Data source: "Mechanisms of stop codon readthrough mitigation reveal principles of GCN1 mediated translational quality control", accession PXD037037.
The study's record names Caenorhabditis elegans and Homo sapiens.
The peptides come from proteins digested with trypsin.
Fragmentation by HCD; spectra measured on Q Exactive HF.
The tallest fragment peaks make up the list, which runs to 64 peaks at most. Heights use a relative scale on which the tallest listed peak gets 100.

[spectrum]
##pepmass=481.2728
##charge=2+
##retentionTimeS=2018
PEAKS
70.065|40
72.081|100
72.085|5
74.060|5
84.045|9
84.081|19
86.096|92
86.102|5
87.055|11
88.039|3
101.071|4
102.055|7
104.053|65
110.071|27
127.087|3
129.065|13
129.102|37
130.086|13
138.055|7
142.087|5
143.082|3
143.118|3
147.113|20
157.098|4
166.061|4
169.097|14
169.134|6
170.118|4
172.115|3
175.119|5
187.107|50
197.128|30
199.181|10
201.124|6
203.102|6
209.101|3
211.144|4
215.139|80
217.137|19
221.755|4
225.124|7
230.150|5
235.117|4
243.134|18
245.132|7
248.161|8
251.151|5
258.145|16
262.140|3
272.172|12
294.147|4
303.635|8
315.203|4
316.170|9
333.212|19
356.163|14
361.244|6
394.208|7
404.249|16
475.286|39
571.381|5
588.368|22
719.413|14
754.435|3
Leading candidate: EIMLAAK(+58.01)K (0.75)
Matched peaks: Imm-E-H2O 84.045; Imm-K-NH3 84.081; Imm-L/I 86.096; a1 102.055; Imm-M 104.053; y1-H2O 129.102; y1-NH3 130.086; int(AA) 143.082; y1 147.113; a2 215.139; int(IM-CO) 217.137; b2-H2O 225.124; int(AK(+58.01)-CO) 230.150; b2 243.134; int(IM) 245.132; int(AK(+58.01)) 258.145; y2-H2O 315.203; int(MLA) 316.170; y2 333.212; b3-H2O 356.163; y3 404.249; y4 475.286; y5 588.368; y6 719.413